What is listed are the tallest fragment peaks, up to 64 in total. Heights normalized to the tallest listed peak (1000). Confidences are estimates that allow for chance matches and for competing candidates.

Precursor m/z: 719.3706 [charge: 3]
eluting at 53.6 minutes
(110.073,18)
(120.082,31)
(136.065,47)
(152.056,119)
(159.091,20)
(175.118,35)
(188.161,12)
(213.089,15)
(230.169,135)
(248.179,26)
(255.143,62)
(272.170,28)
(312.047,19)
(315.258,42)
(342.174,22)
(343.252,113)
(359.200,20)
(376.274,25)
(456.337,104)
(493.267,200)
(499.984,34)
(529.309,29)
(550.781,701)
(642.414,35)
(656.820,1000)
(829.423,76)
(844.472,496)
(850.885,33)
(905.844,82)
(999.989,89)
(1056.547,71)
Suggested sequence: (tmt)-LLWSDPDDRGGWGISPR
Posterior probability: 99%
Next best: none
Modified residues: a TMT 6/10/11-plex tag on the N-terminus
Elemental formula: C94[13C]4H147N26[15N]O28
Backbone bonds with an ion: 11 of 16
Neutral mass: 2155.090 Da
Peptide ends: one end was not made by the enzyme
Order not shown by the fragments: S4-D5, P6-D7, G10-W12, G13-I14
Assignments: immonium W 159.091, y1 175.118, tag ion 230.169, y2-17 255.143, y2 272.170, a1 315.258, y3-17 342.174, b1 343.252, y3 359.200, b2 456.337, y9^2+ 493.267, y5 529.309, y10^2+ 550.781, b3 642.414, y12^2+ 656.820, y8 829.423, b5 844.472, y15^2+ 850.885, b7 1056.547

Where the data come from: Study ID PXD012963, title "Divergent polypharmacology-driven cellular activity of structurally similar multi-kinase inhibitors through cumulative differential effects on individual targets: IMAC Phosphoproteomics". Sample origin: Homo sapiens. The sample: strain: NCI-H1155; material: cells; health: lung cancer cell line; dose: 1 µM; time: 3 h; extract: IMAC phosphopeptide enrichment; tmt channels: DMSO vehicle, foretinib, cabozantinib (duplicates each). Protease for the digest: trypsin. Spectrometer: Q Exactive.